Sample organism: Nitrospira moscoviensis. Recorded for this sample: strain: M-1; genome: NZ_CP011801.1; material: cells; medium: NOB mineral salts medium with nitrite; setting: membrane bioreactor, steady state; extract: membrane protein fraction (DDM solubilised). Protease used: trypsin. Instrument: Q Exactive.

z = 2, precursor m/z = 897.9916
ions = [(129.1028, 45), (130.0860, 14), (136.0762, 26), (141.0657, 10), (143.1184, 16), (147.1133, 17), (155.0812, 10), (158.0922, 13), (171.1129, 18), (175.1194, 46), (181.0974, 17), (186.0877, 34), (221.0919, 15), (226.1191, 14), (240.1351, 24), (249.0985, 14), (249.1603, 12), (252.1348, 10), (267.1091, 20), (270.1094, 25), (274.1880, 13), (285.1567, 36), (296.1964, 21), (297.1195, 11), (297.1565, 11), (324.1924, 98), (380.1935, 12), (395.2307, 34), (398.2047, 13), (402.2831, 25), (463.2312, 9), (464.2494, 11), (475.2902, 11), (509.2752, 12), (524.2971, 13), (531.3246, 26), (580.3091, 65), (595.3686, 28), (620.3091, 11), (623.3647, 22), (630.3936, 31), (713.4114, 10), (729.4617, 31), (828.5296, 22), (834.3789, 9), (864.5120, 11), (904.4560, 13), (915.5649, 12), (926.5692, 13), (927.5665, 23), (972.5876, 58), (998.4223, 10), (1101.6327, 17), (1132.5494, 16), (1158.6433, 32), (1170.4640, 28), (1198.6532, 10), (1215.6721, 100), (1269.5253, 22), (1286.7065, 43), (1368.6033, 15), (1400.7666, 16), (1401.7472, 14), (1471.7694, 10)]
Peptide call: [-17.0265]-QIVANAGGEGSVVVEKVR (confidence 99%)
Mods: cyclisation to pyroglutamate on the N-terminus
Theoretical neutral mass: 1793.9636 Da
Error: +2.8 ppm
Intensity explained: 58%
Cleavages seen: 15 of 17
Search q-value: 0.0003
Protein: Chaperonin GroEL (groEL, A0A0K2G9S5)
Location: 451-468
Organism: Nitrospira moscoviensis
Precursor neutral mass: 1793.969 Da
Marked peaks:
1215.6721  y(12)
324.1924  b(3)
580.3091  b(6)
972.5876  y(9)
175.1194  y(1)
1286.7065  y(13)
285.1567  internal-VAN
395.2307  b(4)
186.0877  internal-AN
1158.6433  y(11)
630.3936  y(5)
729.4617  y(6)
531.3246  y(4)
402.2831  y(3)
828.5296  y(7)
296.1964  a(3)
171.1129  internal-VA
1101.6327  y(10)
143.1184  internal-VA-CO
1400.7666  y(14)
158.0922  y(1)-NH3
274.1880  y(2)
509.2752  b(5)
915.5649  y(8)
620.3091  b(7)-NH3
1198.6532  y(12)-NH3